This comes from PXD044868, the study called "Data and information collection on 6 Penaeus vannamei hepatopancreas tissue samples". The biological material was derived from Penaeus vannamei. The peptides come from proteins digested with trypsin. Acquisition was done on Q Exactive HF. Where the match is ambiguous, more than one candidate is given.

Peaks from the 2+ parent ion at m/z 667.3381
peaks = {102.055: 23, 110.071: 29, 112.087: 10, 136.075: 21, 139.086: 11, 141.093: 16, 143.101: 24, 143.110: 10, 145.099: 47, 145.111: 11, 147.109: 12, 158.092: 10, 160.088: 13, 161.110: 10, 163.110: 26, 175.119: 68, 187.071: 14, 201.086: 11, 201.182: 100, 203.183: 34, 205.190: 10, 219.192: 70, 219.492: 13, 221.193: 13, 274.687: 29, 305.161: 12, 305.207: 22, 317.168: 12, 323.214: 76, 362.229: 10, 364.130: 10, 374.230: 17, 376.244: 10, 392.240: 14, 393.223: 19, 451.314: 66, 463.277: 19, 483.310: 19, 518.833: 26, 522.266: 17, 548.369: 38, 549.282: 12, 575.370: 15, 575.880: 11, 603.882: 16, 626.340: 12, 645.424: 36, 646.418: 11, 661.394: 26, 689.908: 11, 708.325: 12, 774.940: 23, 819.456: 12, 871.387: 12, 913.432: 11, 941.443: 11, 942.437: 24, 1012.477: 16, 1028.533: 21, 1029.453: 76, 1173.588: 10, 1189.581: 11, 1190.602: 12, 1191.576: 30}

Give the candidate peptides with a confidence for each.
[iTRAQ8plex]-SAYGEEAFR, very high

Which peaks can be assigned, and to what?
175.12 -> y1, 942.44 -> y8, 102.06 -> immonium E, 136.08 -> immonium Y, 393.22 -> y3, 463.28 -> b2, 522.27 -> y4, 1012.48 -> b7, 392.24 -> b1, 871.39 -> y7, 626.34 -> b3, 305.16 -> y2-NH3, 708.33 -> y6, 941.44 -> b6, 158.09 -> y1-NH3, 112.09 -> immonium R-NH3

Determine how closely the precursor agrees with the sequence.
0.0 ppm, based on a calculated m/z of 667.3381.

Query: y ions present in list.
y1, y3, y4, y6, y7 and y8.

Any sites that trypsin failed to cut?
No missed sites.